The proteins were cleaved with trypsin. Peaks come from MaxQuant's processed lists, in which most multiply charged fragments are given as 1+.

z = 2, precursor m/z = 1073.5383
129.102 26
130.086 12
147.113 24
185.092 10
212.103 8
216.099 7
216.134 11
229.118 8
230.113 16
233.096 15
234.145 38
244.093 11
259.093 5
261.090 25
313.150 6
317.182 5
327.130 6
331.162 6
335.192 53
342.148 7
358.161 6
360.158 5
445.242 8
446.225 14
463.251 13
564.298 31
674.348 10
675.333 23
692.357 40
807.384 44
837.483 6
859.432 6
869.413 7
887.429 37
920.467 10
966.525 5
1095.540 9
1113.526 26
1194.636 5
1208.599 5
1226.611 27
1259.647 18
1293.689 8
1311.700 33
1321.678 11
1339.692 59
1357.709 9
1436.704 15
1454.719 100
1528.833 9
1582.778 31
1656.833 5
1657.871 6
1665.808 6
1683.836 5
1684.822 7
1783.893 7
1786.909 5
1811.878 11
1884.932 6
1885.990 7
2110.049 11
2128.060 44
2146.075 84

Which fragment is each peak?
  129.102 y1-H2O
  130.086 y1-NH3
  147.113 y1
  212.103 internal-QT-H2O
  216.099 internal-N(deam)Q-CO
  216.134 y2-H2O
  229.118 internal-VE
  230.113 internal-QT
  233.096 a2
  234.145 y2
  244.093 internal-N(deam)Q
  259.093 internal-EE
  261.090 b2
  313.150 internal-TQT-H2O
  317.182 y3-H2O
  331.162 internal-TQT
  335.192 y3
  342.148 b3-H2O
  358.161 internal-VEE
  360.158 b3
  445.242 y4-H2O
  446.225 y4-NH3
  463.251 y4
  564.298 y5
  674.348 y6-H2O
  675.333 y6-NH3
  692.357 y6
  807.384 y7
  859.432 a7
  869.413 b7-H2O
  887.429 b7
  920.467 y8
  1113.526 b9
  1208.599 b10-H2O
  1226.611 b10
  1259.647 y11
  1311.700 a11
  1321.678 b11-H2O
  1339.692 b11
  1436.704 b12-H2O
  1454.719 b12
  1528.833 y13
  1582.778 b13
  1657.871 y14
  1665.808 b14-H2O
  1683.836 b14
  1684.822 b14 iso1
  1783.893 a15
  1786.909 y15
  1811.878 b15
  1885.990 y16
  2146.075 precursor

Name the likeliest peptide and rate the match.
EMVEELRPEIIN(deam)QTQTSK
Estimated confidence: 99%